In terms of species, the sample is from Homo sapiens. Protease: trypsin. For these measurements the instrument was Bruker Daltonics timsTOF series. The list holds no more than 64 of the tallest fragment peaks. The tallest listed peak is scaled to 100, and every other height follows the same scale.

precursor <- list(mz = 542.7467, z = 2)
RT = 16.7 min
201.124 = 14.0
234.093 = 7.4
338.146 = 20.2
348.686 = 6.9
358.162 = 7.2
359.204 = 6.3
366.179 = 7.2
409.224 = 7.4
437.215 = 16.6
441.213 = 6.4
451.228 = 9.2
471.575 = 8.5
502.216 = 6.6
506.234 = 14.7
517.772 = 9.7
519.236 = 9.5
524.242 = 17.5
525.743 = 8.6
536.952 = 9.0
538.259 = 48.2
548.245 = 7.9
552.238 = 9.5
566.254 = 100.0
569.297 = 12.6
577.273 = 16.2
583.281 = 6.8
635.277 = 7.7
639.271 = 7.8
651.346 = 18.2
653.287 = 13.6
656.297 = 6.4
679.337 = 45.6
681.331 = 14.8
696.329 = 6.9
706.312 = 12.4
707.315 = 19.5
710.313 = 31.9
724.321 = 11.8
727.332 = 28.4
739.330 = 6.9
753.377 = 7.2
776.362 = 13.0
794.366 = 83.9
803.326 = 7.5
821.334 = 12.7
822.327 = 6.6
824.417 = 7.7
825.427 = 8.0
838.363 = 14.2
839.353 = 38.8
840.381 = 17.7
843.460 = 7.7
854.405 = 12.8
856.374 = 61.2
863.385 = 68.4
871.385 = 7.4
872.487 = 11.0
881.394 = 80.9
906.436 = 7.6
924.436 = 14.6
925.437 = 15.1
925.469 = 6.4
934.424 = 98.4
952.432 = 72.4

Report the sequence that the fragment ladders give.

The precursor at m/z 542.7467 with charge 2+ has a neutral mass of 1083.479 Da.

y series, C-terminal end first, starting from the mass of water plus a proton (19.018):
y ion 519.236: +500.218 = an unread stretch
y ion 656.297: +137.061 = H
y ion 727.332: +71.035 = A
y ion 856.374: +129.042 = E
MH+ exceeds the last y ion by 228.11, corresponding to a mass that would fit D + L/I, or E + V, or M + P

b ladder, starting at 1.007 for a proton, read from the N-terminus:
b ion 358.162: +357.155 = an unread stretch
b ion 566.254: +208.092 = a mass that would fit A + H
b ion 679.337: +113.083 = L/I
b ion 794.366: +115.029 = D
b ion 881.394: +87.028 = S
b ion 952.432: +71.038 = A
Last b ion to whole peptide (MH+, less water): 114.04 = N

What the steps support is <gap 228.11>EAHLDSAN; they leave the rest open. L is written for L/I.

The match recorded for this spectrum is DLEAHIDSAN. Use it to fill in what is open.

228.11 = DL (calculated 228.111)
Peptide mass: 1083.483 Da (calculated).

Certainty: almost certain, 99%
Identified fragments: 201.12 a2+, 338.15 internal-EAH, 358.16 b3+, 437.22 internal-AHID, 451.23 internal-LEAH, 502.22 y5-NH3+, 519.24 y5+, 538.26 a5+, 548.25 b5-H2O+, 566.25 b5+, 639.27 y6-NH3+, 651.35 a6+, 656.30 y6+, 679.34 b6+, 710.31 y7-NH3+, 727.33 y7+, 794.37 b7+, 838.36 y8-H2O+, 839.35 y8-NH3+, 856.37 y8+, 863.39 b8-H2O+, 881.39 b8+, 924.44 a9+, 925.44 a9+ M+1, 934.42 b9-H2O+, 952.43 b9+